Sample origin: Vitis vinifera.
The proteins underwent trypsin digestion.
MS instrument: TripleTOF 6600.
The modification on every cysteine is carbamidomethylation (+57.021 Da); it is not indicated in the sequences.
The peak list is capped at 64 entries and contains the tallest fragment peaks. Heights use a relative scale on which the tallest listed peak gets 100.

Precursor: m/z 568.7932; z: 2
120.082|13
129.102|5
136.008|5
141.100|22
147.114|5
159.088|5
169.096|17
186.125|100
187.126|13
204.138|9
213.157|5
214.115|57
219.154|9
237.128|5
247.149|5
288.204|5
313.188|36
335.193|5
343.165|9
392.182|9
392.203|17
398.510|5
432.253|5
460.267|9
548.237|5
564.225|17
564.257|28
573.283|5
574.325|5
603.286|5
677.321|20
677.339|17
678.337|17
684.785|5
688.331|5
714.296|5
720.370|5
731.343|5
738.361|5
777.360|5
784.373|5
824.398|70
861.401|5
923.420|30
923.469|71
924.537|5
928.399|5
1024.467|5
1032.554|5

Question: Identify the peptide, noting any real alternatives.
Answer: NVVFLGDGMGK
Confidence in the match: confident
Could also be: none

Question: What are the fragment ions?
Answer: 186.13: a2, 923.47: y9, 824.40: y8, 214.12: b2, 313.19: b3, 564.26: y6, 677.32: y7, 392.20: y4, 120.08: F immonium, 187.13: a2 iso1, 204.14: y2, 219.15: internal VF-CO, 343.17: internal LGDG, 460.27: b4, 129.10: y1-H2O, 147.11: y1, 247.15: internal VF, 784.37: b8-H2O

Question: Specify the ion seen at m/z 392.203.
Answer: m/z 392.203: y4, the last 4 residues (GMGK), charge 1+.